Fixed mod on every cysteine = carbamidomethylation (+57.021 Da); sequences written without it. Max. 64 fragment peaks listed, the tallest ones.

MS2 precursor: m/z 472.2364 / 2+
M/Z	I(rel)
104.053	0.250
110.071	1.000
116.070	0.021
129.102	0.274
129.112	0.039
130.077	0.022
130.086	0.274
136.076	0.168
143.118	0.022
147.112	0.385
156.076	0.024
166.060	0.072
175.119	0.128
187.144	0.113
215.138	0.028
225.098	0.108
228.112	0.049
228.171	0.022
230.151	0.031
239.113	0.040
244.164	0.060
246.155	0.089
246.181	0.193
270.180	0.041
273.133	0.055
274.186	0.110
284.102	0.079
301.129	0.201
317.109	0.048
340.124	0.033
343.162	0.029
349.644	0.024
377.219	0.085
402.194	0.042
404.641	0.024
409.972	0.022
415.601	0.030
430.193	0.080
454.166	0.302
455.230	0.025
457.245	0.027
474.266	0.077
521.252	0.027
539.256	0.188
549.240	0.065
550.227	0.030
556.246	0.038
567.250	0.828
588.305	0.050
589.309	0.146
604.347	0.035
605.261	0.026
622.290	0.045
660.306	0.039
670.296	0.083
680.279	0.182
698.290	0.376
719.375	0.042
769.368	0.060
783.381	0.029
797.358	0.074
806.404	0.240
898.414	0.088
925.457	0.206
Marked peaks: 147.11: y1 +K, 246.18: y2 +V, 377.22: y3 +M, 604.35: y5 +NI, 719.38: y6 +D, 806.40: y7 +S, 225.10: b2 +HS, 340.12: b3 +D, 454.17: b4 +N, 567.25: b5 +I, 698.29: b6 +M, 797.36: b7 +V, 129.10: y1-H2O, 130.09: y1-NH3, 228.17: y2-H2O, 549.24: b5-H2O, 550.23: b5-NH3, 680.28: b6-H2O, 539.26: a5, 670.30: a6, 769.37: a7, 317.11: internal-SDN, 343.16: internal-DNI, 430.19: internal-SDNI, 104.05: immonium M, 110.07: immonium H
Proposed peptide: HSDNIMVK
Certainty: 99%
Not ruled out: -
Theoretical neutral mass: 942.4593 Da | Mass error: -1.1 ppm

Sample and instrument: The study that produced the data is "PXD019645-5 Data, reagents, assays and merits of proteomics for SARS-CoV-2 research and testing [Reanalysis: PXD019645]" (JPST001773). The protease used was trypsin. Acquisition was done on Orbitrap Fusion Lumos.